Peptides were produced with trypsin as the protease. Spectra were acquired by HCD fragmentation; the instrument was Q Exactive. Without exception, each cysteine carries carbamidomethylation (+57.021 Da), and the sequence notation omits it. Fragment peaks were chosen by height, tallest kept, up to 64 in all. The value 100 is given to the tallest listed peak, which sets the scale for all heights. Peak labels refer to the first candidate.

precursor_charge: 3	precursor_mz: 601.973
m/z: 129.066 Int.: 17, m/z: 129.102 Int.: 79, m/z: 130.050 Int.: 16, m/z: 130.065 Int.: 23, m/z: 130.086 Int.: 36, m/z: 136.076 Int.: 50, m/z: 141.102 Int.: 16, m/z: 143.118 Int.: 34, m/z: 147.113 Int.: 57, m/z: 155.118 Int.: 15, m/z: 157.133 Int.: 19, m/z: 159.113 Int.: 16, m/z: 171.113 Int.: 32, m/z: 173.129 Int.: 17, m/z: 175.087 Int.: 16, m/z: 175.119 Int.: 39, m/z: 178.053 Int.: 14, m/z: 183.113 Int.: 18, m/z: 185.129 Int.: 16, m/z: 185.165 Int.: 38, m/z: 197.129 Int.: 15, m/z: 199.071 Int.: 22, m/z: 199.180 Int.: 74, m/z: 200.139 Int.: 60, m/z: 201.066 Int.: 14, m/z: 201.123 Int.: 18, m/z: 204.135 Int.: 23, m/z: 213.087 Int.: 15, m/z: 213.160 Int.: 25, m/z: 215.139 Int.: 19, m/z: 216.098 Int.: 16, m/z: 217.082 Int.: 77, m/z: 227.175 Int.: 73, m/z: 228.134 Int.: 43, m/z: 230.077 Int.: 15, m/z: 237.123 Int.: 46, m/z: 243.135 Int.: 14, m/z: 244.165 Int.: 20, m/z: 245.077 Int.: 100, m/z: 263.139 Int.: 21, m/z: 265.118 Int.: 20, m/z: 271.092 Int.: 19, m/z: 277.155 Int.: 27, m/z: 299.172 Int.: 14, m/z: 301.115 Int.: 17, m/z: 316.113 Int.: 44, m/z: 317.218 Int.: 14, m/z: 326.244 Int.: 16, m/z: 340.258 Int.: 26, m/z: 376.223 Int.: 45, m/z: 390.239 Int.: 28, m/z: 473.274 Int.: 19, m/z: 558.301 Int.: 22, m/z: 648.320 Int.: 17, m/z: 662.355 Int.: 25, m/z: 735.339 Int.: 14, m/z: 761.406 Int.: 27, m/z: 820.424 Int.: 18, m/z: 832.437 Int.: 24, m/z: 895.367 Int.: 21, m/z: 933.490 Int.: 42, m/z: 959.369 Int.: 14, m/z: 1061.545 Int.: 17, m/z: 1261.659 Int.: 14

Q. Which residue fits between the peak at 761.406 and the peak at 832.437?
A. The gap is 71.031, which matches alanine (A), residue mass 71.037.

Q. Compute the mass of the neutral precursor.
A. First m/z − 1.00728, then × 3: 1802.897 Da.

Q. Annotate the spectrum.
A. 147.113 is y1, 648.320 is y5, 761.406 is y6, 832.437 is y7, 933.490 is y8, 1061.545 is y9, 1261.659 is y11, 245.077 is b2, 316.113 is b3, 129.102 is y1-18, 130.086 is y1-17, 217.082 is a2, 299.172 is int(AVQ)

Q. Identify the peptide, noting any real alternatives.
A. N(+0.98)EAVQSLQTAIEDEKK (prob. 98%)

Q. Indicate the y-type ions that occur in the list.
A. y1, y5, y6, y7, y8, y9 and y11.

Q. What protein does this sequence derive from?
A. ATP synthase subunit b (A0A674HUK9), residues 138 to 153 (shared; other genes: 4).

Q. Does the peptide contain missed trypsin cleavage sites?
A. 1, namely after K15.